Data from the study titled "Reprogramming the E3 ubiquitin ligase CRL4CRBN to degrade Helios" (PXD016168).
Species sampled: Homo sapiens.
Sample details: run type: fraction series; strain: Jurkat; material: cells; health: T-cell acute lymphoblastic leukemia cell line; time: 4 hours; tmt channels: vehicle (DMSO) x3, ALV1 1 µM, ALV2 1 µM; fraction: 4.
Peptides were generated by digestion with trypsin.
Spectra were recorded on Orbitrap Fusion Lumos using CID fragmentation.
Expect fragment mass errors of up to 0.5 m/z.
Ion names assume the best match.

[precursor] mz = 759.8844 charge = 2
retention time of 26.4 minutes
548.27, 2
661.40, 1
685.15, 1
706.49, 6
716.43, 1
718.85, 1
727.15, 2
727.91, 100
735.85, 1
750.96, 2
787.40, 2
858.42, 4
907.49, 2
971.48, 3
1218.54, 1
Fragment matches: 548.27 -> b3 | 661.40 -> y5 | 787.40 -> b6 | 858.42 -> b7 | 971.48 -> y9
Potential peptides:
1. [TMT6plex]-ASC[Carbamidomethyl]PAAAPLM[Oxidation]ER: very likely, 90%
Formula: C60[13C]4H108N17[15N]O20S2
Theoretical neutral mass: 1517.7533 Da
Mass error: +0.6 ppm
Matched intensity: 10%
Bonds covered: 3 of 11
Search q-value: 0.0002
Protein: Phosphopantothenoylcysteine decarboxylase (PPCDC, Q96CD2)
Location: 5-16
Taxon: Homo sapiens
Observed mass: 1517.754 Da